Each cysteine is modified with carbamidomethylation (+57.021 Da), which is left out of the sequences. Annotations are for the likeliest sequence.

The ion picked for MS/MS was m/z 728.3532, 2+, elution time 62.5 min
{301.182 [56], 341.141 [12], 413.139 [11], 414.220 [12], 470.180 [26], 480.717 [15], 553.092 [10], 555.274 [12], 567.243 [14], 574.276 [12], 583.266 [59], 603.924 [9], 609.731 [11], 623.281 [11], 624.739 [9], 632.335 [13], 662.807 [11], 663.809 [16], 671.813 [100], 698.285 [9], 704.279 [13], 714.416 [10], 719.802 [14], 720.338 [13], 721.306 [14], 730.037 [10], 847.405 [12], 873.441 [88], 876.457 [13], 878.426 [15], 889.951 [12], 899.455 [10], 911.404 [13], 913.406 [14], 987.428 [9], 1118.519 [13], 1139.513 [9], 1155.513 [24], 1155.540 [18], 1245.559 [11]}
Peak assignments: 301.182 (y3) | 632.335 (y6) | 873.441 (y9) | 1245.559 (y12) | 623.281 (y12^2) | 671.813 (y13^2) | 583.266 (b5) | 911.404 (b9) | 1155.540 (b11) | 662.807 (y13-H2O^2) | 555.274 (a5) | 341.141 (internal PEN) | 470.180 (internal PENE)
First choice: LPENEPGSSIMPGK (high)
Molecular formula: C62H102N16O22S
Monoisotopic mass: 1454.7075 Da
Share of listed intensity explained: 56%
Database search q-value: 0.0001
Measured neutral mass: 1454.692 Da
Order taken from the database: E3-E5, P6-S8, I10-M11, P12-K14

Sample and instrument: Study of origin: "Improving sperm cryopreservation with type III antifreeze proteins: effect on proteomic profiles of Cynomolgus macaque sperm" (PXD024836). The sample was digested using trypsin. The mass spectrometer used for acquisition was timsTOF Pro.